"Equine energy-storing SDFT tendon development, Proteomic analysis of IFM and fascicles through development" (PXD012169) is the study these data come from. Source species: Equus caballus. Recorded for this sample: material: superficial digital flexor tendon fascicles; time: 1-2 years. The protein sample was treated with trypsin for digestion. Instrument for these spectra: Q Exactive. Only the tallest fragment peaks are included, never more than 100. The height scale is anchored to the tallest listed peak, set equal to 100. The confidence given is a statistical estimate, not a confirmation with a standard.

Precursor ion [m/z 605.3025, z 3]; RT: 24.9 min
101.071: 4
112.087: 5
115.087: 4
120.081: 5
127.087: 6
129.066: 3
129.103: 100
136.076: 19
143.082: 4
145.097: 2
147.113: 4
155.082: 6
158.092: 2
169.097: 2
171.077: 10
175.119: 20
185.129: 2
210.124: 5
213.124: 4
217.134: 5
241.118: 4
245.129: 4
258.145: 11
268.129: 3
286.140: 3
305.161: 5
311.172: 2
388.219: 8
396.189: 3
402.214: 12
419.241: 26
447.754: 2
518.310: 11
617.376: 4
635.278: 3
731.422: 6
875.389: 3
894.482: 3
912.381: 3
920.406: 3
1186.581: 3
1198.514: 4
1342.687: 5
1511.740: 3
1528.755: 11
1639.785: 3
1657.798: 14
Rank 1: (cam)-VEADRYEYNVVPFR
Chance of being right: 0.90
Competing matches: nothing close
Elemental formula: C82H120N22O25
Monoisotopic mass: 1812.8795 Da
Matched intensity: 79%
Cleavages seen: 11 of 13
Protein: Cartilage intermediate layer protein 2 (CILP2, F7CCP9)
Position in protein: 903-916
Protein's organism: Equus caballus
Neutral mass: 1812.886 Da
Stretches of unproven order: A3-D4, P12-F13
Annotated peaks:
y1+ 175.12
y3+ 419.24
y3++ 210.12
y4+ 518.31
y5+ 617.38
y6+ 731.42
y7+ 894.48
y9+ 1186.58
y10+ 1342.69
y12+ 1528.76
y13+ 1657.80
b2+ 286.14
b6++ 396.19
b7+ 920.41
b13+ 1639.79
y1-NH3+ 158.09
y2-NH3+ 305.16
y3-NH3+ 402.21
y12-NH3+ 1511.74
b2-H2O+ 268.13
a1+ 129.10
a2+ 258.15
int(PF-CO) 217.13
int(PF) 245.13
imm R-NH3 112.09
imm F 120.08
imm Y 136.08